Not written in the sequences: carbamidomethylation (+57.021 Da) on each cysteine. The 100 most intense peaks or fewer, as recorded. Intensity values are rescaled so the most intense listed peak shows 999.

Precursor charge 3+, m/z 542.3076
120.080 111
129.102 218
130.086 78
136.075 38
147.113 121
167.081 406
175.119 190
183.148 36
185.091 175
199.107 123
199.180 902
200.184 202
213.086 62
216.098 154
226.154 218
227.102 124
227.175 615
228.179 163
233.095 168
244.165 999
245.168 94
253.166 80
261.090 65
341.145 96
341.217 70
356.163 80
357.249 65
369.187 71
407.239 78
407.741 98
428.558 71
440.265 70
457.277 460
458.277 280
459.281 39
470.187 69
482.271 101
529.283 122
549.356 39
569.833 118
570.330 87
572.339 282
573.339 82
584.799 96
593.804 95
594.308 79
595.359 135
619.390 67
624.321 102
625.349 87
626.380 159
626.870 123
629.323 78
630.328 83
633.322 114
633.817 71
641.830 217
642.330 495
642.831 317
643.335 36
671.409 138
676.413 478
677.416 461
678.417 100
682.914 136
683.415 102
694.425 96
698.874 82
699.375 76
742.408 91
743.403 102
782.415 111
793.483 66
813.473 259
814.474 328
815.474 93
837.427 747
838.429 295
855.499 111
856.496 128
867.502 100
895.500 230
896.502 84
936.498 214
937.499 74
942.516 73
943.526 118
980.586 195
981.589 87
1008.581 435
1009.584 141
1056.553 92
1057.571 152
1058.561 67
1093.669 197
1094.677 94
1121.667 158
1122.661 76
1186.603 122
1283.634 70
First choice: EMLLRPDVVSQIPK (confidence 99%)
Precursor error: -0.5 ppm
Intensity explained: 28%
Bonds covered: 8 of 13
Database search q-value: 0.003
Protein: GPR158/179 extracellular domain-containing protein (MEDL_55765, A0A8S3UBG0)
Location: 28-41
Taxon: Mytilus edulis
Observed mass: 1623.901 Da
Labelled peaks:
  129.102 y1-H2O
  130.086 y1-NH3
  147.113 y1
  226.154 y2-H2O
  233.095 a2
  244.165 y2
  245.168 y2 iso1
  261.090 b2
  356.163 b3-H2O
  357.249 y3
  369.187 int RPD
  482.271 int LRPD
  569.833 y10 2+
  570.330 y10 2+ iso1
  572.339 y5
  573.339 y5 iso1
  625.349 b5-H2O
  626.380 y11 2+
  671.409 y6
  682.914 y12 2+
  683.415 y12 2+ iso1
  837.427 b7-H2O
  838.429 b7-H2O iso1
  936.498 b8-H2O
  937.499 b8-H2O iso1

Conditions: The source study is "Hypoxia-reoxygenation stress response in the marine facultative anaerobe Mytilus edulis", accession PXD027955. Taxon: Mytilus edulis. Recorded for this sample: material: digestive gland mitochondria; extract: phosphoprotein enrichment; treatment: hypoxia-reoxygenation (10 min anoxia, 15 min reoxygenation). Enzymatic digestion was performed using trypsin. The experiment used Q Exactive as its mass spectrometer.